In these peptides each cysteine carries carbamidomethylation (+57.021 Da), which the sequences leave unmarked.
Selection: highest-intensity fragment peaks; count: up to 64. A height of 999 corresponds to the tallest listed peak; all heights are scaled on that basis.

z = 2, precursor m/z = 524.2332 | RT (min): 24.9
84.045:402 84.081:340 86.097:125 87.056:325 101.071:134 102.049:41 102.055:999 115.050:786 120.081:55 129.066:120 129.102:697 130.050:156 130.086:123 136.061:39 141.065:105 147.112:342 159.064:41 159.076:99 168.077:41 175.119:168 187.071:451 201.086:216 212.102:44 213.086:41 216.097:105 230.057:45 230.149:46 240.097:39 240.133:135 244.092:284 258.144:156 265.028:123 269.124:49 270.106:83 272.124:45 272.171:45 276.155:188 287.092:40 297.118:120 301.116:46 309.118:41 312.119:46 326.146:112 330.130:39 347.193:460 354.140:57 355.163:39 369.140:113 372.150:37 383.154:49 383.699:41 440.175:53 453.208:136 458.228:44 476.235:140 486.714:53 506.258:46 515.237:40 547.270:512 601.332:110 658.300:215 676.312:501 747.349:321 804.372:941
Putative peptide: GGEGAEAEAEK (prob. 99%)
PTMs: none | Molecular formula: C41H66N12O20 | Theoretical neutral mass: 1046.4516 Da | Mass error: +0.2 ppm | Protein: Metallothionein (MT3, F7C8V1) | Position in protein: 53-63 | Species: Macaca mulatta | Precursor neutral mass: 1046.452 Da | Residues whose order the peaks leave open: none
Matched peaks:
84.045 402 imm(E-H2O)
84.081 340 imm(K-NH3)
86.097 125 ?
87.056 325 a2
101.071 134 internal GA-CO
102.049 41 ?
102.055 999 imm(E)
115.050 786 b2
120.081 55 ?
129.066 120 internal GA
129.102 697 y1-H2O
130.050 156 ?
130.086 123 y1-NH3
136.061 39 ?
141.065 105 ?
147.112 342 y1
159.064 41 ?
159.076 99 internal GE-CO
168.077 41 ?
175.119 168 ?
187.071 451 internal GE
201.086 216 internal AE
212.102 44 ?
213.086 41 ?
216.097 105 a3
230.057 45 ?
230.149 46 ?
240.097 39 ?
240.133 135 ?
244.092 284 b3
258.144 156 y2-H2O
265.028 123 ?
269.124 49 ?
270.106 83 ?
272.124 45 internal AEA
272.171 45 ?
276.155 188 y2
287.092 40 ?
297.118 120 ?
301.116 46 b4
309.118 41 ?
312.119 46 internal EAE-H2O
326.146 112 ?
330.130 39 internal EAE
347.193 460 y3
354.140 57 b5-H2O
355.163 39 ?
369.140 113 ?
372.150 37 b5
383.154 49 ?
383.699 41 ?
440.175 53 ?
453.208 136 ?
458.228 44 y4-H2O
476.235 140 y4
486.714 53 y10-H2O^2
506.258 46 ?
515.237 40 ?
547.270 512 y5
601.332 110 ?
658.300 215 y6-H2O
676.312 501 y6
747.349 321 y7
804.372 941 y8

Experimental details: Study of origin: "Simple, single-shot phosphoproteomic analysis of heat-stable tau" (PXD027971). The study covers Macaca mulatta and Rattus norvegicus. The enzyme used for digestion was trypsin. MS/MS acquired on Q Exactive.